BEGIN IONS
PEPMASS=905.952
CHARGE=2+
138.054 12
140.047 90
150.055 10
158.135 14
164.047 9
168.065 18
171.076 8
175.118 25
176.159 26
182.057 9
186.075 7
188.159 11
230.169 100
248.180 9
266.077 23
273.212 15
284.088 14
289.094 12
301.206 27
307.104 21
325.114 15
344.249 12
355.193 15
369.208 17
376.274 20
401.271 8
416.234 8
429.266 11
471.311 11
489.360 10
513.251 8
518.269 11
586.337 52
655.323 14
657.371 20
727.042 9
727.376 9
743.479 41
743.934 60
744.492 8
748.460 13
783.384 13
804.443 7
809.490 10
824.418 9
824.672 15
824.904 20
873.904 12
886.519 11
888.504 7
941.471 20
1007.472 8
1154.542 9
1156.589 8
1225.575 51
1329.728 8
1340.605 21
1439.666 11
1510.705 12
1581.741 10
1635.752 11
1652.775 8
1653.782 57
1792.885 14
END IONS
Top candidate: [+229.1629]-AAVDAFSHQHGGQTR - 90%
Bonds covered: 10 of 14
Protein: VWFA domain-containing protein (NEMVEDRAFT_v1g105672, A7S5V0)
Protein positions: 71-85
Observed mass: 1809.889 Da
Residues whose order the peaks leave open: S7-H8, G11-T14
What each peak is: 175.118 -> y1; 230.169 -> cleaved tag; 273.212 -> a1; 301.206 -> b1; 344.249 -> a2; 471.311 -> b3; 518.269 -> y5; 586.337 -> b4; 655.323 -> y6; 657.371 -> b5; 783.384 -> y7; 804.443 -> b6; 1007.472 -> y9; 1154.542 -> y10; 1156.589 -> b9; 1225.575 -> y11; 1340.605 -> y12; 1439.666 -> y13; 1510.705 -> y14

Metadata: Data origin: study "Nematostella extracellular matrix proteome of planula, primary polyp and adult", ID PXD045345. This one is from Nematostella vectensis. Sample details: material: decellularized mesoglea (extracellular matrix). Digestion was done with trypsin. Run on Q Exactive.